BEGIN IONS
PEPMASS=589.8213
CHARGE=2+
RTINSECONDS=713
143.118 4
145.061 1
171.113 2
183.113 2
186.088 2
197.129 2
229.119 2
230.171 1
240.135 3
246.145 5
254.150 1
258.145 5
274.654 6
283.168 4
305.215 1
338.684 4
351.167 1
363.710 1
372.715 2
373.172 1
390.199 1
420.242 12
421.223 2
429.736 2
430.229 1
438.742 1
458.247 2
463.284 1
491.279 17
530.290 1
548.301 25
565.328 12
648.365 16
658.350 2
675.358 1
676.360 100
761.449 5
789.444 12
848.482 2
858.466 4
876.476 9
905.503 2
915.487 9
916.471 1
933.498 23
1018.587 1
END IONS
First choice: [TMTpro]-DAGQISGLN
ID confidence: 0.99
PTMs: a TMTpro tag on the N-terminus; Chemical formula: C43[13C]7H84N12[15N]2O18; Calculated mass: 1177.6264 Da; Intensity explained: 85%; From protein: Stress-70 protein, mitochondrial (Hspa9, P38647); Species: Mus musculus; Neutral mass: 1177.628 Da; Cleavage: one end was not made by the enzyme; Order taken from the database: L8-N9
Peaks accounted for:
676.360  b4
548.301  b3
933.498  b7
491.279  b2
648.365  a4
420.242  b1
789.444  b5
876.476  b6
915.487  b7-H2O
246.145  y2
761.449  a5
258.145  int ISG
143.118  int GL-CO
858.466  b6-H2O
240.135  int ISG-H2O
229.119  y2-NH3
658.350  b4-H2O
186.088  int GQ
905.503  a7
848.482  a6
171.113  int GL
916.471  b7-NH3
390.199  y4
305.215  cleaved tag
145.061  int SG
463.284  a2
373.172  y4-NH3
530.290  b3-H2O

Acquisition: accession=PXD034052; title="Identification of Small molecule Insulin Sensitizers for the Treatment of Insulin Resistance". The analysed material came from Mus musculus. The proteins had been digested by trypsin. Fragmentation was carried out by HCD, with Orbitrap Eclipse as the instrument.